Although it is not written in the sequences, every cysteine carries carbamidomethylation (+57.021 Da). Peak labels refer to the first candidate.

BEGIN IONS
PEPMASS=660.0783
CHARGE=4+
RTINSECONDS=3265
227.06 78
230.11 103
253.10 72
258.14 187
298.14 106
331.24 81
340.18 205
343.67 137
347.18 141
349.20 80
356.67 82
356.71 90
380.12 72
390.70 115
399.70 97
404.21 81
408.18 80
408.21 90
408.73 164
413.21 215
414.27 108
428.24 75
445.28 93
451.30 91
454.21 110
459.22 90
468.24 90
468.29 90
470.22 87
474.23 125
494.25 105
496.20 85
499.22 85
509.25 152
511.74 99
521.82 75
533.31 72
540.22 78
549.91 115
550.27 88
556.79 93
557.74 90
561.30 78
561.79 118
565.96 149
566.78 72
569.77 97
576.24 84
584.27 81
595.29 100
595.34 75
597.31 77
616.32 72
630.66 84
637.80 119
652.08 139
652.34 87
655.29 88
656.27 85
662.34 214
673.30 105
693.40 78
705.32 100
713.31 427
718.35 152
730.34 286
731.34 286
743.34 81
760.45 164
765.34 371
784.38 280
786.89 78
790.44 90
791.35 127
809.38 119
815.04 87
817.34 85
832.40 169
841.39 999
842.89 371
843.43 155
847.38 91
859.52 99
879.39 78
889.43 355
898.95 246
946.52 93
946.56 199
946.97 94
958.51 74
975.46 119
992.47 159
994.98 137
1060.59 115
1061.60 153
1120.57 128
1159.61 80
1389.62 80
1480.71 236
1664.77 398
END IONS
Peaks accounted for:
* 258.14 = y2-H2O
* 356.67 = b6-H2O 2+
* 413.21 = b7-H2O 2+
* 470.22 = b4-NH3
* 494.25 = y12 3+
* 713.31 = b6-NH3
* 730.34 = b6
* 765.34 = y6
* 784.38 = y13 2+
* 832.40 = y14-H2O 2+
* 841.39 = y14 2+
* 843.43 = b7
* 879.39 = y7
* 889.43 = y15-NH3 2+
* 992.47 = y8
* 1120.57 = y9
* 1480.71 = y12
* 1664.77 = y14-NH3
Rank 1: QKETQDLLNSCTVKLNSCLEEK - probable
PTMs: only the fixed ones | Monoisotopic mass: 2636.2786 Da | Precursor mass error: +2.1 ppm | Explained intensity: 34% | Backbone bonds with an ion: 9 of 21 | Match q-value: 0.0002 | Observed mass: 2636.284 Da | Order taken from the database: Q1-D6, C11-V13, S17-K22

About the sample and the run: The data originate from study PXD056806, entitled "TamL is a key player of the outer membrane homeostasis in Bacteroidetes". The sample was obtained from Flavobacterium johnsoniae. Conditions of this sample: medium: CYE medium. Protease: trypsin. The peptides were measured on timsTOF Pro.